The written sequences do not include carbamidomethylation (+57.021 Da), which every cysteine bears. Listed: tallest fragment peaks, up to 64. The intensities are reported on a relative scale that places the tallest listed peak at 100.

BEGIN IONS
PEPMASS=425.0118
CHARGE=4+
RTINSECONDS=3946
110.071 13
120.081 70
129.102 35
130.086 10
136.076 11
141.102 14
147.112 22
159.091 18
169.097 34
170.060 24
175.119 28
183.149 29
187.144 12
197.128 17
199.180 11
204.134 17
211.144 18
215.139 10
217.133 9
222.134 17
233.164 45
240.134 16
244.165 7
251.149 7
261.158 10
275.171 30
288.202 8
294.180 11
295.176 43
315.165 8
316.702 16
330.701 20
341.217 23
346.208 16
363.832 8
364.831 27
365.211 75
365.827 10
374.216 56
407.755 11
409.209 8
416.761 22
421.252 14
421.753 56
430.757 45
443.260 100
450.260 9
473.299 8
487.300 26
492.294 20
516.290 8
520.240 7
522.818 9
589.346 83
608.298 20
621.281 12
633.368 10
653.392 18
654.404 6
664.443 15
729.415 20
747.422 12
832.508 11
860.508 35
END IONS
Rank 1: RVHGPLSLLAPLPAAGK (prob. 99%)
Calculated mass: 1696.0148 Da
Precursor mass error: +1.9 ppm
From protein: Zinc finger protein 579 (ZNF579, Q8NAF0)
Location: 318-334
Taxon: Homo sapiens
Precursor neutral mass: 1696.018 Da
Stretches of unproven order: R1-G4, P5-L6, P11-L12
Fragment annotation:
147.112,y1 +K
204.134,y2 +G
275.171,y3 +A
346.208,y4 +A
443.260,y5 +P
222.134,y5 2+
653.392,y7 +PL
450.260,b4
330.701,b6 2+ +PL
747.422,b7 +S
374.216,b7 2+
860.508,b8 +L
430.757,b8 2+
487.300,b9 2+ +L
522.818,b10 2+ +A
129.102,y1-H2O
130.086,y1-NH3
120.081,b2-NH3 2+
729.415,b7-H2O
365.211,b7-H2O 2+
421.753,b8-H2O 2+
832.508,a8
141.102,AP-CO internal
169.097,AP internal
183.149,PL-CO internal
211.144,PL internal
240.134,PAA internal
110.071,imm(H)

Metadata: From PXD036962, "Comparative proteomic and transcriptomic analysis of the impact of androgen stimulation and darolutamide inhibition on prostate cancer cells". Taxon: Homo sapiens. Sample conditions: strain: VCaP; material: prostate cancer cell line. The digestion used trypsin. The peptide ions were fragmented by HCD; the mass spectrometer was Q Exactive Plus.